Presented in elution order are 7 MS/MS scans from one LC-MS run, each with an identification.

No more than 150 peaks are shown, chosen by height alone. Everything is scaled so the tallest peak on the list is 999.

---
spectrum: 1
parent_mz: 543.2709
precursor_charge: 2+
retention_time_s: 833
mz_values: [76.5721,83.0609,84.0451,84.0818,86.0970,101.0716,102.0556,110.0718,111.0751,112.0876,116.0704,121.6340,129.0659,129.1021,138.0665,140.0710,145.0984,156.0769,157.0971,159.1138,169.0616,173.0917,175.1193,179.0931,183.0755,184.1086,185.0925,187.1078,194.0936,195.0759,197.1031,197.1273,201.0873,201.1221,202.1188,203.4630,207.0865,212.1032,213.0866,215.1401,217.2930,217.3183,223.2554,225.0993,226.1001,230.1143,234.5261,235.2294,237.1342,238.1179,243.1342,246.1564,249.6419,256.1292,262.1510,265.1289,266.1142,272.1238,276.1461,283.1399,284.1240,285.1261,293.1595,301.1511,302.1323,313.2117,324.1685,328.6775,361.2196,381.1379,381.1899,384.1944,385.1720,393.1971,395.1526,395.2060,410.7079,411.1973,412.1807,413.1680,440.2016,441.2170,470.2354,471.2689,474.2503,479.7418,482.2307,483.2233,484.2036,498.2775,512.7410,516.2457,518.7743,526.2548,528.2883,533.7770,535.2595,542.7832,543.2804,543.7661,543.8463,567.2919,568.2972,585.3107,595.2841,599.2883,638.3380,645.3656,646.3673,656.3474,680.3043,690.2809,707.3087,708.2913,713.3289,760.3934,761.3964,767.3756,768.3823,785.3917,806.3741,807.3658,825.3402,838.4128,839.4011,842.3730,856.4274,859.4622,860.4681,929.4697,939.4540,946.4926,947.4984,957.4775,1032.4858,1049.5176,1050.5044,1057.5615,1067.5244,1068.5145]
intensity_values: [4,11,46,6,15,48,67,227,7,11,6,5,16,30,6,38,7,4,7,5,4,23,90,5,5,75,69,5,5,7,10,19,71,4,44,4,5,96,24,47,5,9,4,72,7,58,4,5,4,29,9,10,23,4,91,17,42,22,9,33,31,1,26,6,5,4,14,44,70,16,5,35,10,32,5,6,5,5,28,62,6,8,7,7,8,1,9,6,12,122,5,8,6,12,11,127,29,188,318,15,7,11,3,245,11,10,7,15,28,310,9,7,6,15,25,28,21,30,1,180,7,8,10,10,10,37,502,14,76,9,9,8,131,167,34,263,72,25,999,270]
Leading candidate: QTAEASHVSR, near certain, 99%
Peak labels: 84.0451 = immonium E-18 | 101.0716 = a(1) | 102.0556 = immonium E | 110.0718 = immonium H | 111.0751 = immonium H isotope | 112.0876 = immonium R-17 | 145.0984 = TA-28 internal | 159.1138 = VS-28 internal | 173.0917 = TA internal | 175.1193 = y(1) | 183.0755 = AE-18 internal | 187.1078 = VS internal | 197.1031 = SH-28 internal | 201.0873 = AE internal | 202.1188 = a(2) | 207.0865 = SH-18 internal | 212.1032 = b(2)-18 | 213.0866 = b(2)-17 | 225.0993 = SH internal | 226.1001 = SH internal isotope | 230.1143 = b(2) | 237.1342 = HV internal | 262.1510 = y(2) | 272.1238 = AEA internal | 283.1399 = b(3)-18 | 284.1240 = b(3)-17 | 285.1261 = b(3)-17 isotope | 293.1595 = y(5)^2+ | 301.1511 = b(3) | 302.1323 = TAE internal | 324.1685 = SHV internal | 328.6775 = y(6)^2+ | 361.2196 = y(3) | 384.1944 = y(7)-18^2+ | 393.1971 = y(7)^2+ | 395.2060 = ASHV internal | 411.1973 = SHVS internal | 412.1807 = b(4)-18 | 413.1680 = b(4)-17 | 470.2354 = y(9)-18^2+ | 483.2233 = b(5)-18 | 484.2036 = b(5)-17 | 498.2775 = y(4) | 585.3107 = y(5) | 638.3380 = y(6)-18 | 656.3474 = y(6) | 707.3087 = b(7)-18 | 708.2913 = b(7)-17 | 767.3756 = y(7)-18 | 768.3823 = y(7)-18 isotope | 785.3917 = y(7) | 806.3741 = b(8)-18 | 807.3658 = b(8)-17 | 838.4128 = y(8)-18 | 839.4011 = y(8)-17 | 856.4274 = y(8) | 957.4775 = y(9)

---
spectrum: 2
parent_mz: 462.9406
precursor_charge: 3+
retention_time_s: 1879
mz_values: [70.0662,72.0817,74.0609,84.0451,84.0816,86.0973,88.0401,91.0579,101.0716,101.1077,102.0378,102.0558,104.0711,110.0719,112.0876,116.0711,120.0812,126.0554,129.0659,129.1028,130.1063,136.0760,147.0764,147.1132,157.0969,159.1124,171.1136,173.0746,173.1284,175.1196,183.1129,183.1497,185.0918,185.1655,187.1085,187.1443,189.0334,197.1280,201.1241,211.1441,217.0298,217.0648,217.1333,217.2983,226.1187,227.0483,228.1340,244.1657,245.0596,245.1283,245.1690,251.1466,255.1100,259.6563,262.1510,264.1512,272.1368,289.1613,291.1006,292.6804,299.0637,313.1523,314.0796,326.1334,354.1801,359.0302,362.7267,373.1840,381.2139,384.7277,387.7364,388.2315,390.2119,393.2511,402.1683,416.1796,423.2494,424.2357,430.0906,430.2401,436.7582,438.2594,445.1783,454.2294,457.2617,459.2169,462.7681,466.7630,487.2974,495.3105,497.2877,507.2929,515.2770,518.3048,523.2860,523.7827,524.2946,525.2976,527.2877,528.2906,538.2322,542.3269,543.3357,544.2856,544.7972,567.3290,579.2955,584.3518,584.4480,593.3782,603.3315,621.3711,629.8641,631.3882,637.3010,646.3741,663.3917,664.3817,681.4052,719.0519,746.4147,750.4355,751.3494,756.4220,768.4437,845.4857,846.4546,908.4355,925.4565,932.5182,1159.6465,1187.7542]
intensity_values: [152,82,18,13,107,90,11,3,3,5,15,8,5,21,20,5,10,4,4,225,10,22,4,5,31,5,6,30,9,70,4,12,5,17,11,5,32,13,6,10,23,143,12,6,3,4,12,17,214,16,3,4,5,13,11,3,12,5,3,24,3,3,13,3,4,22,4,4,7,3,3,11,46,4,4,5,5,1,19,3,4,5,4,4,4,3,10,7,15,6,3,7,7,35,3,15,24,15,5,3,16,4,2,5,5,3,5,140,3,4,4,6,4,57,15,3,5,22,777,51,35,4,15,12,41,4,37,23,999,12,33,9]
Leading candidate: KVINSVDIKQSR, very likely, 90%
Peak labels: 72.0817 = immonium V | 84.0451 = immonium Q-17 | 84.0816 = immonium K-17 | 86.0973 = immonium L/I | 88.0401 = immonium D | 101.0716 = immonium Q | 101.1077 = a(1) | 112.0876 = immonium R-17 | 175.1196 = y(1) | 211.1441 = b(2)-17 | 245.1283 = y(2)-17 | 251.1466 = y(4)-17^2+ | 259.6563 = y(4)^2+ | 262.1510 = y(2) | 373.1840 = y(3)-17 | 390.2119 = y(3) | 423.2494 = y(7)^2+ | 457.2617 = prec-17^3+ | 466.7630 = y(8)^2+ | 518.3048 = y(4) | 523.7827 = y(9)^2+ | 542.3269 = b(5) | 629.8641 = y(11)^2+ | 631.3882 = y(5) | 746.4147 = y(6) | 756.4220 = b(7) | 845.4857 = y(7) | 932.5182 = y(8) | 1159.6465 = y(10)

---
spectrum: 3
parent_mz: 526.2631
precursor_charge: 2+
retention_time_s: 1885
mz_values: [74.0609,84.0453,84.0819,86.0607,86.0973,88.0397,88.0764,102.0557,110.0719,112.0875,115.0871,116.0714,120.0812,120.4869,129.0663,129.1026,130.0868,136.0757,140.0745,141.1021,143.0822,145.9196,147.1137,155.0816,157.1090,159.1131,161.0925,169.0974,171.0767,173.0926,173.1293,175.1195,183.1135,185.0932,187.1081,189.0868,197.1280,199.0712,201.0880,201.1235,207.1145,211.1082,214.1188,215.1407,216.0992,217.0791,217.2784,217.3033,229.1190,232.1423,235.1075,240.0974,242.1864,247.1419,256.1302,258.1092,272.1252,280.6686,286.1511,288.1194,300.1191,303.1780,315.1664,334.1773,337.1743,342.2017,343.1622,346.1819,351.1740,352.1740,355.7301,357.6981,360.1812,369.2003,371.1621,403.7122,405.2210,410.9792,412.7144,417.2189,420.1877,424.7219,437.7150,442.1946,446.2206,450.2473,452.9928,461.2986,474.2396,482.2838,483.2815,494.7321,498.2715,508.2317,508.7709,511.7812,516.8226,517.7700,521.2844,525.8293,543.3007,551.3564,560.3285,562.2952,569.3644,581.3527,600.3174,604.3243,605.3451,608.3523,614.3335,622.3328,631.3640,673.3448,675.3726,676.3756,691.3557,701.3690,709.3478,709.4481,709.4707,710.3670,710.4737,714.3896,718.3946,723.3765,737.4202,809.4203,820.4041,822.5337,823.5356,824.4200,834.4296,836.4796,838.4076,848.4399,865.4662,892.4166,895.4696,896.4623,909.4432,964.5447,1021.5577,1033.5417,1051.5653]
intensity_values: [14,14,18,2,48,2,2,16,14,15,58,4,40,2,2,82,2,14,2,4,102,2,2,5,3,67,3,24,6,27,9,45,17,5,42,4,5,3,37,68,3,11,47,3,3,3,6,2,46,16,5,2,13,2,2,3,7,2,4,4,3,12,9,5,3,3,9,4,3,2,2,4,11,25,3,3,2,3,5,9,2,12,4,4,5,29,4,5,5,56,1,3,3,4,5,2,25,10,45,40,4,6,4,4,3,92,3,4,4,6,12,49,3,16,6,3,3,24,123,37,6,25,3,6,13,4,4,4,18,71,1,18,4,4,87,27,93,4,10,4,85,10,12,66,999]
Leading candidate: AAAESTAFQR, near certain, 99%
Peak labels: 74.0609 = immonium T | 84.0453 = immonium E-18 | 102.0557 = immonium E | 112.0875 = immonium R-17 | 115.0871 = a(2) | 120.0812 = immonium F | 143.0822 = b(2) | 157.1090 = y(1)-18 | 175.1195 = y(1) | 214.1188 = b(3) | 272.1252 = AAE internal | 286.1511 = y(2)-17 | 288.1194 = AES internal | 303.1780 = y(2) | 315.1664 = a(4) | 343.1622 = b(4) | 346.1819 = y(6)-18^2+ | 446.2206 = y(8)-18^2+ | 450.2473 = y(3) | 521.2844 = y(4) | 604.3243 = y(5)-18 | 622.3328 = y(5) | 691.3557 = y(6)-18 | 820.4041 = y(7)-18 | 838.4076 = y(7) | 892.4166 = y(8)-17 | 909.4432 = y(8)

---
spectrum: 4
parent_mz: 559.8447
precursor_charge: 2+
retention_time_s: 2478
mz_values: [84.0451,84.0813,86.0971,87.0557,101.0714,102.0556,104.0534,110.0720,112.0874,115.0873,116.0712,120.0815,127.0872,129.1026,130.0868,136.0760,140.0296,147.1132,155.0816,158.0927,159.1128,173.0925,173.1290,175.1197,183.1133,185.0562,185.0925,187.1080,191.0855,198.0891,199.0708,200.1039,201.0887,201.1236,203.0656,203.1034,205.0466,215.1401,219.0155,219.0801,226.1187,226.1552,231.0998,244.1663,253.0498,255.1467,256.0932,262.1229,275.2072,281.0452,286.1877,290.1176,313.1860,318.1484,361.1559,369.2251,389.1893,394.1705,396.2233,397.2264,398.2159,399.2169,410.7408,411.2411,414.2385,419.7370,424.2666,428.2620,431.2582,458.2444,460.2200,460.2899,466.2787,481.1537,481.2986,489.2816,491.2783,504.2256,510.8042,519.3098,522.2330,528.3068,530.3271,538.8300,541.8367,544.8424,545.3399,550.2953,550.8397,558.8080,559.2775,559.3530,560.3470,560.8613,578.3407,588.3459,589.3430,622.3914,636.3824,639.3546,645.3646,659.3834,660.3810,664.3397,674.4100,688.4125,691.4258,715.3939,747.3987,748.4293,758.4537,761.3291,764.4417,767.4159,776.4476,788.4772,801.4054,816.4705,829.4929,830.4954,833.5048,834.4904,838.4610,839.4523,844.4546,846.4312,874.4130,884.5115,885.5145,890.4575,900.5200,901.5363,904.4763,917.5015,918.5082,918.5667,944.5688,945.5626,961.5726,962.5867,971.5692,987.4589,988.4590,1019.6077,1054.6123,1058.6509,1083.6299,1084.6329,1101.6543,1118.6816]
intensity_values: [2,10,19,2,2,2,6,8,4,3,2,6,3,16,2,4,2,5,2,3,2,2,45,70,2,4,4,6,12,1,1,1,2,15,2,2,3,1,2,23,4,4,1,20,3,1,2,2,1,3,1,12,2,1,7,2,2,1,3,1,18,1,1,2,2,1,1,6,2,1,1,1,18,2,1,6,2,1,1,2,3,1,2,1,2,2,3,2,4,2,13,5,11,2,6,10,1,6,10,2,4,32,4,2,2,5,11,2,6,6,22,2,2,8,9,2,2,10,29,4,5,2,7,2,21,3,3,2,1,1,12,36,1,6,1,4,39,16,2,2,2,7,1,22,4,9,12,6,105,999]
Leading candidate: SIARLFQKR, very likely, 90%
Peak labels: 84.0451 = immonium Q-17 | 84.0813 = immonium K-17 | 86.0971 = immonium L/I | 101.0714 = immonium Q | 112.0874 = immonium R-17 | 120.0815 = immonium F | 158.0927 = y(1)-17 | 173.1290 = a(2) | 175.1197 = y(1) | 183.1133 = b(2)-18 | 201.1236 = b(2) | 244.1663 = a(3) | 286.1877 = y(2)-17 | 411.2411 = b(4)-17 | 414.2385 = y(3)-17 | 424.2666 = y(6)^2+ | 428.2620 = b(4) | 550.8397 = prec-18^2+ | 578.3407 = y(4) | 674.4100 = y(5)-17 | 688.4125 = b(6) | 691.4258 = y(5) | 788.4772 = a(7) | 816.4705 = b(7) | 901.5363 = y(7)-17 | 918.5667 = y(7) | 944.5688 = b(8) | 1118.6816 = prec

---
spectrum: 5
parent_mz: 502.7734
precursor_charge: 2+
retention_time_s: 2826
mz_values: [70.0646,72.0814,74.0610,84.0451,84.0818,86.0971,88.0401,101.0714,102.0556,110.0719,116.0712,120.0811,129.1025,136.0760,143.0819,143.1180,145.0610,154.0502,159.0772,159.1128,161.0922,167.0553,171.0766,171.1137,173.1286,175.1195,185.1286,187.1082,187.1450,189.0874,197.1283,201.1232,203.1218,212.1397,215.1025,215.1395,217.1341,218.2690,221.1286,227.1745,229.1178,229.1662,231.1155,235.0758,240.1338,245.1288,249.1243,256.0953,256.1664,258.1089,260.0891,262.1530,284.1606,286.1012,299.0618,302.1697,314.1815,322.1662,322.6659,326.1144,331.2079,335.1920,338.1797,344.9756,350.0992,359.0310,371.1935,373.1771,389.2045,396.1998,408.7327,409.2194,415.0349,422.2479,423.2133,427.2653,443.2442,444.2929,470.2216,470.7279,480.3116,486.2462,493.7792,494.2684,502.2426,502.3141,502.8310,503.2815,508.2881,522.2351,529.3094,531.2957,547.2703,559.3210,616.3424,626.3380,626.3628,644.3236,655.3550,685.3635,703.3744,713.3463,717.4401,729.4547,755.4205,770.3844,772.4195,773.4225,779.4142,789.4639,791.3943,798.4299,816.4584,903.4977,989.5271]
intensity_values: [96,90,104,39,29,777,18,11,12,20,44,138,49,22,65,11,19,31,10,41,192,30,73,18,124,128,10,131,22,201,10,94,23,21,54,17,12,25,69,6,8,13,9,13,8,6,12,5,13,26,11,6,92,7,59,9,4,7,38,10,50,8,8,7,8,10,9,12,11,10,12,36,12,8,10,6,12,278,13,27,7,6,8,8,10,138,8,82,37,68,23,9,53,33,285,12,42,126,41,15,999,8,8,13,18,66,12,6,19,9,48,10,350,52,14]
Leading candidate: TSISGDIGVR, near certain, 99%
Peak labels: 72.0814 = immonium V | 74.0610 = a(1) | 86.0971 = immonium L/I | 88.0401 = immonium D | 143.1180 = IG-28 internal | 145.0610 = SG internal | 161.0922 = a(2) | 171.0766 = b(2)-18 | 171.1137 = IG internal | 173.1286 = SI-28 internal | 175.1195 = y(1) | 189.0874 = b(2) | 201.1232 = SI internal | 229.1178 = DI internal | 260.0891 = SGD internal | 284.1606 = b(3)-18 | 302.1697 = b(3) | 314.1815 = y(3)-17 | 331.2079 = y(3) | 371.1935 = b(4)-18 | 389.2045 = b(4) | 408.7327 = y(8)^2+ | 427.2653 = y(4)-17 | 443.2442 = y(9)-18^2+ | 444.2929 = y(4) | 559.3210 = y(5) | 616.3424 = y(6) | 685.3635 = y(7)-18 | 703.3744 = y(7) | 713.3463 = b(8)-18 | 816.4584 = y(8) | 903.4977 = y(9)

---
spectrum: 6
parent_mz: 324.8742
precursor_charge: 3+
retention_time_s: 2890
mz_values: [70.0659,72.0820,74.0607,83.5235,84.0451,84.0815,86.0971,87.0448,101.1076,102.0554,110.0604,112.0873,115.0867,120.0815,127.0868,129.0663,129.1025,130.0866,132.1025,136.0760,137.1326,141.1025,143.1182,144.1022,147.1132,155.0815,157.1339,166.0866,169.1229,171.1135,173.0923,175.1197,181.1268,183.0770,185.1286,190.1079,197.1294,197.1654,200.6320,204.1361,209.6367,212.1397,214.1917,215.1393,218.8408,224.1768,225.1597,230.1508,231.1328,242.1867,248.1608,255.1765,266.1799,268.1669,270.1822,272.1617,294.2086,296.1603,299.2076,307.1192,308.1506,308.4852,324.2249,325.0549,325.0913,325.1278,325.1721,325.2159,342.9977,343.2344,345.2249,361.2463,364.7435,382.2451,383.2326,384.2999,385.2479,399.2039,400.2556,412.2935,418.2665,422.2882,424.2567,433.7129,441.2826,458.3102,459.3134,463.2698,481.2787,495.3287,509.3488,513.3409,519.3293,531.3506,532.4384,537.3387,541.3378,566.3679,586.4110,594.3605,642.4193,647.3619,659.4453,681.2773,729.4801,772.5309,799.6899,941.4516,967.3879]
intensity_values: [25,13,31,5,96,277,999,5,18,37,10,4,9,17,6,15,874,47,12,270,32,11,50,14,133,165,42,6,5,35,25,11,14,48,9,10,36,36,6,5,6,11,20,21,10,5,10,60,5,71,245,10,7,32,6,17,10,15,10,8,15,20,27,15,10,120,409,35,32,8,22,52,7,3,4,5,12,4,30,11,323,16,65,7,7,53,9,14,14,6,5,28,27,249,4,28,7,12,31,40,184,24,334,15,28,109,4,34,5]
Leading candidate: EAIKIGLTK, near certain, 99%
Peak labels: 74.0607 = y(1)^2+ | 84.0451 = immonium E-18 | 84.0815 = immonium K-17 | 86.0971 = immonium L/I | 101.1076 = immonium K | 102.0554 = a(1) | 129.1025 = y(1)-18 | 130.0866 = y(1)-17 | 143.1182 = IG-28 internal | 147.1132 = y(1) | 157.1339 = AI-28 internal | 171.1135 = IG internal | 173.0923 = a(2) | 181.1268 = y(3)^2+ | 183.0770 = b(2)-18 | 185.1286 = AI internal | 197.1294 = LT-18 internal | 200.6320 = y(4)-18^2+ | 209.6367 = y(4)^2+ | 214.1917 = IK-28 internal | 215.1393 = LT internal | 230.1508 = y(2)-18 | 231.1328 = y(2)-17 | 242.1867 = IK internal | 248.1608 = y(2) | 266.1799 = y(5)^2+ | 272.1617 = GLT internal | 296.1603 = b(3)-18 | 299.2076 = KIG internal | 343.2344 = y(3)-18 | 361.2463 = y(3) | 385.2479 = IGLT internal | 400.2556 = y(4)-18 | 412.2935 = IKIG internal | 418.2665 = y(4) | 422.2882 = y(8)^2+ | 424.2567 = b(4)-18 | 513.3409 = y(5)-18 | 531.3506 = y(5) | 537.3387 = b(5)-18 | 594.3605 = b(6)-18 | 642.4193 = y(6)-17 | 659.4453 = y(6) | 772.5309 = y(7)

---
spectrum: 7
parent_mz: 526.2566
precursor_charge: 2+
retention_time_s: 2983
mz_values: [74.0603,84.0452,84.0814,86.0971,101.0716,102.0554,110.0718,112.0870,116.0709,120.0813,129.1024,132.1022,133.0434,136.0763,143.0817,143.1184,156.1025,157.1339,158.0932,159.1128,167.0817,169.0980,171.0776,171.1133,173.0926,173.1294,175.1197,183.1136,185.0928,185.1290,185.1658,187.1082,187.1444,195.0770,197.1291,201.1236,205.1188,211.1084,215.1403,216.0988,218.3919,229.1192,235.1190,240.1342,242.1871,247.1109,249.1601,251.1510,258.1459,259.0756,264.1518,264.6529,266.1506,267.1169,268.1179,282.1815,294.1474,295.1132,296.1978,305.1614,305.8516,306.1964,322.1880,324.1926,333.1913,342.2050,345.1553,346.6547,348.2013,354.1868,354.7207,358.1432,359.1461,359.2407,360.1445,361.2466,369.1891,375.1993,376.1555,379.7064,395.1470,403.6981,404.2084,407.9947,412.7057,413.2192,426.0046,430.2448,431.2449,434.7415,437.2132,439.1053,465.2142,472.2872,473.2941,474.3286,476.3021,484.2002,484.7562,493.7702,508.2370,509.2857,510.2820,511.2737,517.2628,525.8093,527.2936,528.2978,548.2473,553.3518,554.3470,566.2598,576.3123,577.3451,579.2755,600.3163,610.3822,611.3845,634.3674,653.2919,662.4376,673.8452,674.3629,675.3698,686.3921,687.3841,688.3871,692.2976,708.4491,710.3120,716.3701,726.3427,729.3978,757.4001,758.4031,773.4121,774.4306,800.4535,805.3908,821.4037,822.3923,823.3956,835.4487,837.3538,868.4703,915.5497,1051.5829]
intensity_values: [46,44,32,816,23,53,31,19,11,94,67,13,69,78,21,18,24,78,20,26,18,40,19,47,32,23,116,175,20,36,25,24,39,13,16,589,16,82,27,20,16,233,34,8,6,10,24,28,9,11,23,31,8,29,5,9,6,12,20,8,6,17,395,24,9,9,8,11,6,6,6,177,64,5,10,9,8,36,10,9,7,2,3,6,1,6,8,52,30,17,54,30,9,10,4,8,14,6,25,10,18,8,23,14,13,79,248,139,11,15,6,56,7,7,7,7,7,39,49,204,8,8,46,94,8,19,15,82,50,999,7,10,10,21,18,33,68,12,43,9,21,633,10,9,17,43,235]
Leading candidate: EVIGSEDFR, near certain, 99%
Peak labels: 84.0452 = immonium E-18 | 86.0971 = immonium L/I | 102.0554 = a(1) | 112.0870 = immonium R-17 | 120.0813 = immonium F | 143.1184 = IG-28 internal | 158.0932 = y(1)-17 | 171.1133 = IG internal | 175.1197 = y(1) | 201.1236 = a(2) | 211.1084 = b(2)-18 | 229.1192 = b(2) | 240.1342 = IGS-18 internal | 258.1459 = IGS internal | 305.1614 = y(2)-17 | 322.1880 = y(2) | 324.1926 = b(3)-18 | 342.2050 = b(3) | 346.6547 = y(6)-18^2+ | 437.2132 = y(3) | 548.2473 = y(4)-18 | 566.2598 = y(4) | 653.2919 = y(5) | 692.2976 = y(6)-18 | 710.3120 = y(6) | 805.3908 = y(7)-18 | 823.3956 = y(7)

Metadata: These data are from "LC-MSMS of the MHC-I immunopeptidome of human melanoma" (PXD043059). This sample is of Homo sapiens origin. Experimental condition: extract: MHC class I immunoprecipitated peptides. There was no protease digestion in this experiment. Acquisition instrument: orbitrap.